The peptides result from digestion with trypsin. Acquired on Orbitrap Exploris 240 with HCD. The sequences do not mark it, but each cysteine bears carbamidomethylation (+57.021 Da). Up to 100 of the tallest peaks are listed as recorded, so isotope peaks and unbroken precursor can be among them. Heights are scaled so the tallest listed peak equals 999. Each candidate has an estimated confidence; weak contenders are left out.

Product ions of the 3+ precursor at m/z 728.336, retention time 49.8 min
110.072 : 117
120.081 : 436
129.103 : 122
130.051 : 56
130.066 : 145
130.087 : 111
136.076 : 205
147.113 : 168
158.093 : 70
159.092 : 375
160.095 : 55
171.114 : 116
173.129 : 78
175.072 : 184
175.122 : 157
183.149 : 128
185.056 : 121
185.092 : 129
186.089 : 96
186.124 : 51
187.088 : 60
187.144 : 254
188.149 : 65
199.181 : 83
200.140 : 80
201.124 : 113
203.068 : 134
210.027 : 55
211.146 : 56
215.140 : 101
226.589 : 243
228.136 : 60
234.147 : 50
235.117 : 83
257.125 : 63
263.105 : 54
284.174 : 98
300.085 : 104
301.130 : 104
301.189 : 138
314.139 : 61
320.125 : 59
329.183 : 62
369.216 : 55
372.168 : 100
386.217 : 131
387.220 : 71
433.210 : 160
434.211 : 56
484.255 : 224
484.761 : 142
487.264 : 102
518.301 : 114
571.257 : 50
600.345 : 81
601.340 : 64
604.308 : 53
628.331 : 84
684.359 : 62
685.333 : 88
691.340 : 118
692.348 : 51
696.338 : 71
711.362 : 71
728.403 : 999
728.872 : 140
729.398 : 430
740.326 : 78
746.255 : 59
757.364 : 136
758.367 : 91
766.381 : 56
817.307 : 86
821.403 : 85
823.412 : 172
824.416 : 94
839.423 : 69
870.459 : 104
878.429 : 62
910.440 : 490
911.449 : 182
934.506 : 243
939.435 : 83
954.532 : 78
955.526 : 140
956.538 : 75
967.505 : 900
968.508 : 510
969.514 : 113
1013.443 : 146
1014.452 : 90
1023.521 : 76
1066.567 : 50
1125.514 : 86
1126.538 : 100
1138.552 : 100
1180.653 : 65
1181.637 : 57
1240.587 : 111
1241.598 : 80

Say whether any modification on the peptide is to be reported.
The answer is no.

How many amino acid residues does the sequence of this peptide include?
Number of residues: 19.

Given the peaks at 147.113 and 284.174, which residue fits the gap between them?
The match is histidine (H): gap 137.061, residue mass 137.059.

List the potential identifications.
DSDDQNAAWNVPLEACIHK, probability 0.99

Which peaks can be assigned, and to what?
110.07 [imm H]; 129.10 [y1-H2O]; 130.09 [y1-NH3]; 147.11 [y1]; 159.09 [imm W]; 160.10 [imm W M+1]; 175.07 [a2]; 185.06 [b2-H2O]; 203.07 [b2]; 257.13 [int(NAA)]; 284.17 [y2]; 300.09 [b3-H2O]; 372.17 [int(AWN)]; 484.26 [y8++]; 484.76 [y8++ M+1]; 571.26 [int(PLEAC)]; 628.33 [y5]; 740.33 [y6-NH3]; 746.26 [b7]; 757.36 [y6]; 758.37 [y6 M+1]; 817.31 [b8]; 870.46 [y7]; 967.51 [y8]; 968.51 [y8 M+1]; 969.51 [y8 M+2]; 1066.57 [y9]